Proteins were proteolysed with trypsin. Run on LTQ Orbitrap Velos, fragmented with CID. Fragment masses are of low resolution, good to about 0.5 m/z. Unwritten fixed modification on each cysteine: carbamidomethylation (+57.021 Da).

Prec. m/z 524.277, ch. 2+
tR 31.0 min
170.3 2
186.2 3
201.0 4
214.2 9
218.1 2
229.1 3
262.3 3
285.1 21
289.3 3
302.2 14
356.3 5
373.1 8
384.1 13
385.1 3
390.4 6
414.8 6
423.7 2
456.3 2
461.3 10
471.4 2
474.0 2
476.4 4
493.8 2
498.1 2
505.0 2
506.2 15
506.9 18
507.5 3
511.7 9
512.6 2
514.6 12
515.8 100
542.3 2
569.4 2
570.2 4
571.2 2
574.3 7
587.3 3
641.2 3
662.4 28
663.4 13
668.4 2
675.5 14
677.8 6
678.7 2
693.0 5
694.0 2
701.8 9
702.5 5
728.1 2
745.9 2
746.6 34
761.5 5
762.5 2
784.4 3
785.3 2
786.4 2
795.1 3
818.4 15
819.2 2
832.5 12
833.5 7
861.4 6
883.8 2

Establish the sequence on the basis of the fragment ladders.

Neutral mass 1046.539 Da (precursor m/z 524.277, 2+).

Start at 19.018 (water plus a proton) and follow the y series from the C-terminus:
y ion 289.3: +270.3 = a gap, perhaps N + R
y ion 390.4: +101.1 = T
y ion 461.3: +70.9 = A
y ion 574.3: +113.0 = L/I
y ion 675.5: +101.2 = T
y ion 746.6: +71.1 = A
y ion 861.4: +114.8 = D
Remainder from the last y ion to MH+: 186.1 = W

Start at 1.007 (a proton) and follow the b series from the N-terminus:
b2 302.2: +301.2 = a gap, perhaps D + W
b ion 587.3: +285.1 = a gap, perhaps E + R, or V + W

These steps get as far as WDATLAT[gap 270.3], leaving the gaps open. Read L as L or I.

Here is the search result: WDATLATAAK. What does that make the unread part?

270.3 Da is AAK, whose residues add up to 270.169.
Calculated mass 1046.540 Da; observed 1046.539 Da.

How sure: high, 99%
Peak labels: 515.8 -> p-H2O^2+, 746.6 -> y8, 675.5 -> y7, 302.2 -> b2, 461.3 -> y5, 574.3 -> y6, 390.4 -> y4, 861.4 -> y9, 587.3 -> b5, 289.3 -> y3, 456.3 -> b4-H2O, 569.4 -> b5-H2O